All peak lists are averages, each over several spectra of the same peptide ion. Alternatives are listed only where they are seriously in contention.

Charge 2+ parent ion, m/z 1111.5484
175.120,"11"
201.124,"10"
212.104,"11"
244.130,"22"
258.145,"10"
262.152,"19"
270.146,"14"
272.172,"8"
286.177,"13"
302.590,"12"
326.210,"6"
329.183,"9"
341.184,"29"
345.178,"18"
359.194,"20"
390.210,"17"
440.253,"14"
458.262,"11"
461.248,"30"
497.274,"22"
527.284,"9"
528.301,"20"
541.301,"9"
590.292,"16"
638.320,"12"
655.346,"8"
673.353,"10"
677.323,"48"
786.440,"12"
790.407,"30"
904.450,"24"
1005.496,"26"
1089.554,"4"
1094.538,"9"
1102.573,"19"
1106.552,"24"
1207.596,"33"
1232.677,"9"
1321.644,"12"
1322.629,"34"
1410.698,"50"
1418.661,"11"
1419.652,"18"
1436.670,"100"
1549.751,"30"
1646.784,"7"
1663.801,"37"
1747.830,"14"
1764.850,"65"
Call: LSSAVTNLNN[+0.9840]TTTNLSEAQSR [0.50] / LSSAVTNLN[+0.9840]NTTTNLSEAQSR [0.45]
The peaks do not settle the modification site.
Annotation (top candidate): y1 = 175.12 | y2 = 262.15 | y3 = 390.21 | y4 = 461.25 | y5 = 590.29 | y6 = 677.32 | y7 = 790.41 | y8 = 904.45 | y9 = 1005.50 | y10 = 1106.55 | y11 = 1207.60 | y12 = 1322.63 | y13 = 1436.67 | y14 = 1549.75 | y15 = 1663.80 | y16 = 1764.85 | b2 = 201.12 | b4 = 359.19 | b5 = 458.26 | b7 = 673.35 | b8 = 786.44 | y13-18 = 1418.66 | y13-17 = 1419.65 | y15-17 = 1646.78 | y16-17 = 1747.83 | b3-18 = 270.15 | b4-18 = 341.18 | b5-18 = 440.25 | b6-18 = 541.30 | b7-18 = 655.35 | internal SAV = 258.15 | internal TNL = 329.18 | internal SSAV = 345.18

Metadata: The biological material was derived from Escherichia coli. Fragmented by HCD.